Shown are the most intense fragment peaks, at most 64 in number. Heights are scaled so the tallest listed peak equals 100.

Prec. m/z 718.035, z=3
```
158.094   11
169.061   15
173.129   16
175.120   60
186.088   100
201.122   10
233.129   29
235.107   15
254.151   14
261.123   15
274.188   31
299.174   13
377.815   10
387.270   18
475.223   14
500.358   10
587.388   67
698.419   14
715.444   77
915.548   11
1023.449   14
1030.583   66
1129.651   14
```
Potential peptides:
1. ANIDFSDPYVDSLQSLLVR (confidence 75%)
2. ANLDFSDPYVDSLQSLLVR (confidence 25%)
Assigned peaks (first sequence): 158.094 is a2 | 169.061 is b2-NH3 | 173.129 is internal SL-CO | 175.120 is y1 | 186.088 is b2 | 201.122 is internal SL | 233.129 is internal PY-CO | 235.107 is internal FS | 261.123 is internal PY | 274.188 is y2 | 299.174 is b3 | 387.270 is y3 | 475.223 is internal DPYV | 500.358 is y4 | 587.388 is y5 | 698.419 is y6-NH3 | 715.444 is y6 | 915.548 is y8 | 1023.449 is b9 | 1030.583 is y9 | 1129.651 is y10

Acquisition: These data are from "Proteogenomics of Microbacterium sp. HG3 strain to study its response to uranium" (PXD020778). Sample source (organism): Microbacterium sp. Sample conditions: strain: HG3. Enzyme: trypsin. Recorded on Q Exactive HF.